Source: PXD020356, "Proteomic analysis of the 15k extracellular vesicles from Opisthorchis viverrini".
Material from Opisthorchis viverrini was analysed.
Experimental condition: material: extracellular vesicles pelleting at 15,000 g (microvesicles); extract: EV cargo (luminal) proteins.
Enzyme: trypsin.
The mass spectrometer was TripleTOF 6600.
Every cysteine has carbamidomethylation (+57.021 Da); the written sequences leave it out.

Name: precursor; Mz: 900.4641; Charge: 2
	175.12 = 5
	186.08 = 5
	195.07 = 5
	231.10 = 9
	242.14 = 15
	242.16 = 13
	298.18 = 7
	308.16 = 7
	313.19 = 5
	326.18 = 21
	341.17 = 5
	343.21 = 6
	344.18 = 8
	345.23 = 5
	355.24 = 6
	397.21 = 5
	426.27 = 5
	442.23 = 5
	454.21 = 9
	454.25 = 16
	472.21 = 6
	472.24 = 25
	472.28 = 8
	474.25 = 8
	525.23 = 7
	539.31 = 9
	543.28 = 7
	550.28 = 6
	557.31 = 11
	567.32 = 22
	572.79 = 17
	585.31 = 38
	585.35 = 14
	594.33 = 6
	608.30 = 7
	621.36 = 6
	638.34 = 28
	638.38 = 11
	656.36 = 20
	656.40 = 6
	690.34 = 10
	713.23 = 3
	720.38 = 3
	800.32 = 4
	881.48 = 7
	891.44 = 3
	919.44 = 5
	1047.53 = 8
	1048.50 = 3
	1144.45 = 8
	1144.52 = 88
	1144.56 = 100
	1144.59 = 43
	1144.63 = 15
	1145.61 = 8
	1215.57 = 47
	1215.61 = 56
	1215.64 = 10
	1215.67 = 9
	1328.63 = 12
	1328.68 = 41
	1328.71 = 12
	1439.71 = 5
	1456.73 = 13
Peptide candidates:
- ETIQIAPGAQTSEELGR	99%
Modified residues: none | Precursor error: +4.2 ppm | Share of listed intensity explained: 45% | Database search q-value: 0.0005
Matched peaks: 175.12 -> y1 | 231.10 -> b2 | 313.19 -> internal-QIA | 326.18 -> b3-H2O | 344.18 -> b3 | 345.23 -> y3 | 355.24 -> internal-IQI | 472.24 -> b4 | 567.32 -> b5-H2O | 572.79 -> y11 2+ | 585.31 -> b5 | 608.30 -> y12 2+ | 656.36 -> b6 | 690.34 -> y6 | 881.48 -> b9 | 919.44 -> y8 | 1144.56 -> y11 | 1215.61 -> y12 | 1328.68 -> y13 | 1439.71 -> y14-NH3 | 1456.73 -> y14